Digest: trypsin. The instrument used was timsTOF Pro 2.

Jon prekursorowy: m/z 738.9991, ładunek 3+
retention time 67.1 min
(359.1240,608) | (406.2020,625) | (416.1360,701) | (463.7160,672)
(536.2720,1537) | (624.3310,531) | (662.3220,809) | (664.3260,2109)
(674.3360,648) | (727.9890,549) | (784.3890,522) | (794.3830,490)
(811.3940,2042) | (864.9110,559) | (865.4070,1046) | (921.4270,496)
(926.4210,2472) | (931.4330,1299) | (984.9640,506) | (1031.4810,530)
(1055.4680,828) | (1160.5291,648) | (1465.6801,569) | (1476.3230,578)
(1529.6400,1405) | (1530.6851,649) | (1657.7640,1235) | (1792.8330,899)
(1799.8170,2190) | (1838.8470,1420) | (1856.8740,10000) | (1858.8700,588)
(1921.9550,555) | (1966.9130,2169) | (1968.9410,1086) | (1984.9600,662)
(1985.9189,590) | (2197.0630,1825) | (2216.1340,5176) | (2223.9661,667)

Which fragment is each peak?
y(4)+: 536.2720
y(5)+ +Q: 664.3260
y(6)+ +F: 811.3940
y(6)++: 406.2020
y(7)+ +D: 926.4210
y(7)++: 463.7160
y(8)+ +E: 1055.4680
y(13)+: 1657.7640
y(14)++ +A: 864.9110
y(15)+ +A: 1799.8170
y(16)+ +G: 1856.8740
y(17)+ +Q: 1984.9600
b(3)+ +DDQ: 359.1240
b(4)+ +G: 416.1360
b(10)+: 1031.4810
b(11)+ +E: 1160.5291
y(6)-NH3+: 794.3830
y(12)-CH4SO+: 1465.6801
y(16)-H2O+: 1838.8470
y(17)-H2O+: 1966.9130
y(14)++ 13C: 865.4070

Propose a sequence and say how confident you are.
DDQGAAKPFTEEDFQEM[+15.9949]IK - firm, 99%

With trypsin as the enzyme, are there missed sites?
Missed sites: 0.

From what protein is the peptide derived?
MAGUK p55 subfamily member 7 (MPP7, Q5T2T1), residues 508 to 526.

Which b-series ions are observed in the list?
b3, b4, b10 and b11.